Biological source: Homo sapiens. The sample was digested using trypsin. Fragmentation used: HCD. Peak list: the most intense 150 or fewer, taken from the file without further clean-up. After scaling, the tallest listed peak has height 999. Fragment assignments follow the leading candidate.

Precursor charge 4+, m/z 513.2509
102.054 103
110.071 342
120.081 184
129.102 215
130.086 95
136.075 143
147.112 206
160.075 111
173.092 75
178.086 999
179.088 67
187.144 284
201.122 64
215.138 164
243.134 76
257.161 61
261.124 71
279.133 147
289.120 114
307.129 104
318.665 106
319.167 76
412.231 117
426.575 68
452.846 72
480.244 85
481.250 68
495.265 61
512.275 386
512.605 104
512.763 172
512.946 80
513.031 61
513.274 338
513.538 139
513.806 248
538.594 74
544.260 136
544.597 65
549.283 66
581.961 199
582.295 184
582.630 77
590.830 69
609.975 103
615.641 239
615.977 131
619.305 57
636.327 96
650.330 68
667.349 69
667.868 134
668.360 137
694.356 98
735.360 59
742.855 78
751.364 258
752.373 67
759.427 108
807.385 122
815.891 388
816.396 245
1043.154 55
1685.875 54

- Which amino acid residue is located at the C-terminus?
  Lysine (K).

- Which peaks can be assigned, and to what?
  102.054 -> imm(E), 110.071 -> imm(H), 120.081 -> imm(F), 129.102 -> y1-H2O, 130.086 -> y1-NH3, 136.075 -> imm(Y), 147.112 -> y1, 178.086 -> a1, 179.088 -> a1+i, 187.144 -> internal-TI-CO, 215.138 -> internal-TI, 243.134 -> internal-IE, 257.161 -> y2-H2O, 279.133 -> a2, 289.120 -> b2-H2O, 307.129 -> b2, 318.665 -> y5(2+), 319.167 -> y5(2+)+i, 412.231 -> y3, 544.260 -> y13(3+), 544.597 -> y13(3+)+i, 549.283 -> y4, 581.961 -> y14(3+), 582.295 -> y14(3+)+i, 582.630 -> y14(3+)+2i, 615.641 -> y15(3+), 615.977 -> y15(3+)+i, 619.305 -> y5-NH3, 636.327 -> y5, 650.330 -> b10(2+), 694.356 -> y11(2+), 742.855 -> b12-NH3(2+), 751.364 -> b12(2+), 807.385 -> y13-NH3(2+), 815.891 -> y13(2+), 816.396 -> y13(2+)+i

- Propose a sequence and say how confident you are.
  1. (ac)-YTIENPRHFVDSHHQK: 0.99

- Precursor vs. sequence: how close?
  The error is -3.5 ppm, given a calculated m/z of 513.2527.

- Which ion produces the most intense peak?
  m/z 178.086, ion a1, the first residue (Y), charge 1+, minus CO.